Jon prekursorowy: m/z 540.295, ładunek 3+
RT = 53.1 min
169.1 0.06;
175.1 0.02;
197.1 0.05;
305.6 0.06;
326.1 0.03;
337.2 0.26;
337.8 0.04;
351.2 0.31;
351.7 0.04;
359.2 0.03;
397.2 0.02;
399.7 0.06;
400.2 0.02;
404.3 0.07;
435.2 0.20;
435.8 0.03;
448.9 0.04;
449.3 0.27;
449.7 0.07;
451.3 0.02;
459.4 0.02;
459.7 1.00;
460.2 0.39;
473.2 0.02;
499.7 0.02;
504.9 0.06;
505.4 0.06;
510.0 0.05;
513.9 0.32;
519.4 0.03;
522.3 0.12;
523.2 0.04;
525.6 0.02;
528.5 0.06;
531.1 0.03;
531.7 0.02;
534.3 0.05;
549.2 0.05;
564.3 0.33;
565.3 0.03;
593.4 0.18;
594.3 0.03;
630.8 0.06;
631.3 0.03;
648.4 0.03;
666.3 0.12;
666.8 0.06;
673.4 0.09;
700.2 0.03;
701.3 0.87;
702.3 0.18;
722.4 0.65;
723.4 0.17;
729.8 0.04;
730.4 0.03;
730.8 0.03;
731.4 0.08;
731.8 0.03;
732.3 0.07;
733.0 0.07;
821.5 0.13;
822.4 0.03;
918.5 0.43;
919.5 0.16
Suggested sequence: (+304.21)-VC(+57.02)HPVEAYAIR
Probability: 0.99
Mods: a TMTpro tag on the N-terminus and carbamidomethylation on C2
Chemical formula: C66[13C]7H116N18[15N]2O19S
Monoisotopic mass: 1617.8622 Da
Bonds covered: 10 of 10
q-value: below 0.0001
Organism: Streptomyces formicae
Residues the ladder does not order: none
Peak assignments: y1 (175.1), b3++ (351.2), y3 (359.2), b1 (404.3), b5++ (449.3), y8++ (459.7), b6++ (513.9), y4 (522.3), y4 M+1 (523.2), b7++ (549.2), b2 (564.3), b2 M+1 (565.3), y5 (593.4), y5 M+1 (594.3), b8++ (630.8), b9++ (666.3), a3 (673.4), b3 (701.3), b3 M+1 (702.3), y6 (722.4), y6 M+1 (723.4), y7 (821.5), y7 M+1 (822.4), y8 (918.5), y8 M+1 (919.5)

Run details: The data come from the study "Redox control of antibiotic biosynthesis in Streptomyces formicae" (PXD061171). This one is from Streptomyces formicae. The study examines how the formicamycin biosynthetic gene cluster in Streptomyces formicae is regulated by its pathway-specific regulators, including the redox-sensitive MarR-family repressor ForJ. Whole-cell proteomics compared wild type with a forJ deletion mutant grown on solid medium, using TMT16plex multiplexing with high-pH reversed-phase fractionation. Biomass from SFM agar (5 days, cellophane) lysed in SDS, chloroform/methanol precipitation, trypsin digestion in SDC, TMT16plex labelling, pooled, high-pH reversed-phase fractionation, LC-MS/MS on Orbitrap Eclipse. Sample details: material: whole-cell biomass; medium: SFM agar; time: 5 days growth. Enzymatic digestion was performed using trypsin. Instrument used: Orbitrap Eclipse. Fragmentation used: CID. Expect fragment mass errors of up to 0.5 m/z.